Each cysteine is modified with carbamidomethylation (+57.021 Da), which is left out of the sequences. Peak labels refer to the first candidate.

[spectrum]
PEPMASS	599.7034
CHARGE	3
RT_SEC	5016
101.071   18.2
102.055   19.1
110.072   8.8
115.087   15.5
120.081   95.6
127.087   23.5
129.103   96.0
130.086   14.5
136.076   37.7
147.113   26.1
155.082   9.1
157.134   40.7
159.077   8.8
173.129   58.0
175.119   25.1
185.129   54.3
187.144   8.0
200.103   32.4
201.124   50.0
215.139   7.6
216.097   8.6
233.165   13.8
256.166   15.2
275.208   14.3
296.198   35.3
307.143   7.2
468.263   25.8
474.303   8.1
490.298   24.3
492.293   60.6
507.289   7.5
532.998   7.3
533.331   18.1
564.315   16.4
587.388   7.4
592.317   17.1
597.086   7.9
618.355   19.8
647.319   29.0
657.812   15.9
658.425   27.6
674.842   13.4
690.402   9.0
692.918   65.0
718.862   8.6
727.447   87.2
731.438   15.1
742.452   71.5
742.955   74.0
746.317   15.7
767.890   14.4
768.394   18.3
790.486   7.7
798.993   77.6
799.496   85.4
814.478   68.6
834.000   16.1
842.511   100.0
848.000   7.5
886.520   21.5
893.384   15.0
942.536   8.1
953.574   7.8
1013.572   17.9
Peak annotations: [(147.113, "y1 +K"), (275.208, "y2 +K"), (490.298, "y5 +SGA"), (618.355, "y6 +Q"), (731.438, "y7 +L"), (692.918, "y13++"), (742.452, "y14++ +V"), (798.993, "y15++ +L"), (532.998, "y15+++"), (842.511, "y16++ +S"), (201.124, "b2 +LS"), (953.574, "b9"), (129.103, "y1-H2O"), (130.086, "y1-NH3"), (790.486, "y15-NH3++"), (834.000, "y16-NH3++"), (296.198, "b3-H2O"), (173.129, "a2"), (216.097, "internal SGA"), (101.071, "Imm-Q"), (742.955, "y14++ 13C"), (799.496, "y15++ 13C")]
Interpretation: LSLVIRSPSLLQSGAKK
ID confidence: 0.99
Mods: none | Elemental formula: C80H145N23O23 | Calculated monoisotopic mass: 1796.0884 Da | Precursor mass error: +0.0 ppm | Intensity explained: 48% | Taxon: Homo sapiens | Measured neutral mass: 1796.088 Da

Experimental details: Taxon: Homo sapiens. Conditions of this sample: strain: K562; material: nuclear fraction; extract: total protein; method: nanoLC-MS/MS Q Exactive Plus, data-dependent; fraction: unfractionated. Enzyme used for proteolysis: trypsin. MS2 fragmentation method: HCD.